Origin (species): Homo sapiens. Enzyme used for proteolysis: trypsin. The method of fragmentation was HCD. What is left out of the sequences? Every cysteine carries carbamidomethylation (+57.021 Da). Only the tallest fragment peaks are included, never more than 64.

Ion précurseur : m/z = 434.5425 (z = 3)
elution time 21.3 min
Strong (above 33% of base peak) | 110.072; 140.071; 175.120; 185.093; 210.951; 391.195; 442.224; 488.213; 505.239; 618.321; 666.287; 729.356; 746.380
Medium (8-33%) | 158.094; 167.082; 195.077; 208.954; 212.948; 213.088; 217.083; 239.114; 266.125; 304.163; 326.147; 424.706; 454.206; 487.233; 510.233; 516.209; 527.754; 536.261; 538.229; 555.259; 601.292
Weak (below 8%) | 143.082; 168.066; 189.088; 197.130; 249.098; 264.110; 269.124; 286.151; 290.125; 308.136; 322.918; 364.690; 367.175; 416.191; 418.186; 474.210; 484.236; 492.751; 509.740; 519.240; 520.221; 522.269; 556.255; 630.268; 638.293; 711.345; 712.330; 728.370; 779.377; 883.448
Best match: ETSTHQLNSER - 99%
Modified residues: none
Chemical formula: C51H84N18O22
Theoretical neutral mass: 1300.6008 Da
Error: +3.8 ppm
Intensity explained: 65%
Bonds covered: 9 of 10
From protein: Alpha-1,3-mannosyl-glycoprotein 4-beta-N-acetylglucosaminyltransferase C (MGAT4C, Q9UBM8)
Position in protein: 58-68
Precursor neutral mass: 1300.606 Da
Stretches of unproven order: E1-T2
Explained peaks:
505.239 → y4
391.195 → y3
666.287 → b6-H2O
175.120 → y1
618.321 → y5
110.072 → imm(H)
746.380 → y6
488.213 → y4-NH3
442.224 → y7^2+
729.356 → y6-NH3
538.229 → b5-H2O
239.114 → internal TH
213.088 → b2-H2O
266.125 → internal HQ
454.206 → internal STHQ
304.163 → y2
527.754 → y9-NH3^2+
536.261 → y9^2+
601.292 → y5-NH3
487.233 → y4-H2O
158.094 → y1-NH3
326.147 → internal STH
217.083 → internal SE
779.377 → b7-H2O
883.448 → y7
189.088 → internal TS
728.370 → y6-H2O
492.751 → y8^2+
308.136 → internal STH-H2O
484.236 → y8-NH3^2+
286.151 → y2-H2O
367.175 → internal THQ
364.690 → y6-H2O^2+